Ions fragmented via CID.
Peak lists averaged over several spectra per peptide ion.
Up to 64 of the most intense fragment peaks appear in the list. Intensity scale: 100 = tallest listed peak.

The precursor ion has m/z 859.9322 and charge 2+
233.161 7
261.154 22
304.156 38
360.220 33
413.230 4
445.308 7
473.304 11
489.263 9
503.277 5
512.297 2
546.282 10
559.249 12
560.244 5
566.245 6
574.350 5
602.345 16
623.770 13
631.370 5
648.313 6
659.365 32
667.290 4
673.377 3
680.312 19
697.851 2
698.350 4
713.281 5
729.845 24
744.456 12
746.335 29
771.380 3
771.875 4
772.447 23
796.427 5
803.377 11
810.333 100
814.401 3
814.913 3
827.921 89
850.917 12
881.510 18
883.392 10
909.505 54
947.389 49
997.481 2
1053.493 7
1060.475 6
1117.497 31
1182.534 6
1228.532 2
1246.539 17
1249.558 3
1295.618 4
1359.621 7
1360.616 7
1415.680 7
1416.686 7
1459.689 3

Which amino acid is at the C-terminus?
Arginine, R.

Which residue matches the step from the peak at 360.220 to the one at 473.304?
Here the gap is 113.084, a match for leucine or isoleucine (L/I) with its residue mass of 113.084.

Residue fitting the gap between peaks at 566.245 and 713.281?
The gap comes to 147.036. The residue that fits is methionine (M) with oxidation, residue mass 147.035.

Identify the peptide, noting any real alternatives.
IFVIEGLHPM[Oxidation]FDER - very high, 99%

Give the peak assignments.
{"233.161": "a2+", "261.154": "b2+", "304.156": "y2+", "360.220": "b3+", "413.230": "IEGL internal", "445.308": "a4+", "473.304": "b4+", "489.263": "FVIE internal", "559.249": "y9++", "566.245": "y4+", "574.350": "a5+", "602.345": "b5+", "623.770": "y10++", "631.370": "a6+", "648.313": "y11-CH4SO++", "659.365": "b6+", "680.312": "y11++", "697.851": "y12-CH4SO++", "713.281": "y5+", "729.845": "y12++", "744.456": "a7+", "746.335": "y6-CH4SO+", "771.380": "y13-CH4SO++", "771.875": "y13-CH4SO++ M+1", "772.447": "b7+", "803.377": "y13++", "810.333": "y6+", "827.921": "precursor-CH4SO++", "850.917": "precursor-H2O++", "881.510": "a8+", "883.392": "y7-CH4SO+", "909.505": "b8+", "947.389": "y7+", "1053.493": "y9-CH4SO+", "1060.475": "y8+", "1117.497": "y9+", "1182.534": "y10-CH4SO+", "1228.532": "y10-H2O+", "1246.539": "y10+", "1295.618": "y11-CH4SO+", "1359.621": "y11+", "1360.616": "y11+ M+1", "1415.680": "b12+", "1416.686": "b12+ M+1"}

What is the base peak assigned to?
m/z 810.333 = y6+; the last 6 residues (PMFDER), charge 1+.